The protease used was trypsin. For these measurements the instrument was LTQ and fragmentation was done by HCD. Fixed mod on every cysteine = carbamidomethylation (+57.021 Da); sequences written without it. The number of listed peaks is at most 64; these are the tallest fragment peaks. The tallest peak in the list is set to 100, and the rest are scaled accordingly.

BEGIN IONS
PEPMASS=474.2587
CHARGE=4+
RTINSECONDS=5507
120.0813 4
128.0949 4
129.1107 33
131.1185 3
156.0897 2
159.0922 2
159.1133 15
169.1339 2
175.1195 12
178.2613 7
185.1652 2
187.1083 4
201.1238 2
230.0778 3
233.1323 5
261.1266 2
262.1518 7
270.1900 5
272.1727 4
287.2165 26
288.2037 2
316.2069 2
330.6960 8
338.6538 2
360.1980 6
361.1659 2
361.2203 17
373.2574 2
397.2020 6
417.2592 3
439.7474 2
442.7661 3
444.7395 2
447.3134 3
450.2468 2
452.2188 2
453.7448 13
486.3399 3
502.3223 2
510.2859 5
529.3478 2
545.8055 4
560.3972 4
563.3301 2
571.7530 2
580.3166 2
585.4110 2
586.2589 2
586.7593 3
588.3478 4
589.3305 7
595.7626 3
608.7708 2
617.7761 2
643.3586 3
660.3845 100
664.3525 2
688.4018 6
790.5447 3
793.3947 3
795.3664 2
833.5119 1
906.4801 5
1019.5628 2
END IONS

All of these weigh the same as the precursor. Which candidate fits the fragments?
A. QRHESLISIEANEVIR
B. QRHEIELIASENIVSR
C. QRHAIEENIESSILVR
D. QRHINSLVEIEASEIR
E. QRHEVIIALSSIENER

B fits best. The b and y ion matches total 3 for A, 12 for B, 3 for C, 3 for D and 2 for E.

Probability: 0.99
Identified fragments:
- y3, 361.2203
- b7^2, 453.7448
- y1, 175.1195
- y2, 262.1518
- b6^2, 397.2020
- b7, 906.4801
- b8^2, 510.2859
- b9^2, 545.8055
- y5, 588.3478
- b6, 793.3947
- b10-18^2, 580.3166
- b8, 1019.5628
- b7-18^2, 444.7395
- b5, 664.3525